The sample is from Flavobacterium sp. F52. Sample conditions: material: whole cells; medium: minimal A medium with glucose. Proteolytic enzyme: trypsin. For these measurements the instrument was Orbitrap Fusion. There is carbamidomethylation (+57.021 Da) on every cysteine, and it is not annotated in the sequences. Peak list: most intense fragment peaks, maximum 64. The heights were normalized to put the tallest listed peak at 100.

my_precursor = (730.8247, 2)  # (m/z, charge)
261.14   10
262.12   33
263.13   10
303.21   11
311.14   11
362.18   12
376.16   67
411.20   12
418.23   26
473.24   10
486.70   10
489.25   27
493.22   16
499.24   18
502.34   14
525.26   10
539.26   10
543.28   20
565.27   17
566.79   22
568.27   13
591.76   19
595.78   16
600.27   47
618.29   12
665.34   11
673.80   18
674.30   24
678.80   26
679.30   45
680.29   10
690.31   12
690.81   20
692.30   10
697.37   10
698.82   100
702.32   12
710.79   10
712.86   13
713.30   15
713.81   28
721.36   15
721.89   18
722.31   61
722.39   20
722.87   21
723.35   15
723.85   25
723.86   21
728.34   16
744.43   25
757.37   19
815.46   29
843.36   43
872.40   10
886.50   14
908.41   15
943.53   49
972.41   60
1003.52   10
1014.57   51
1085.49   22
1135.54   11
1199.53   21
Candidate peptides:
  NFNIEDYM[Oxidation]DRK | very strong
Formula: C62H93N17O22S | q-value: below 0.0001 | Measured neutral mass: 1459.635 Da | Order not fixed by the main ion series: M8-D9, R10-K11
Interpreted peaks: 262.12: b2, 303.21: y2, 376.16: b3, 486.70: y7++, 489.25: b4, 565.27: y4, 568.27: y9-CH4SO++, 591.76: y9-NH3++, 600.27: y9++, 618.29: b5, 673.80: y10++, 674.30: y10++ M+1, 698.82: p-CH4SO++, 722.31: p-NH3++, 728.34: y5, 843.36: y6, 908.41: y7-CH4SO, 972.41: y7, 1085.49: y8, 1135.54: y9-CH4SO, 1199.53: y9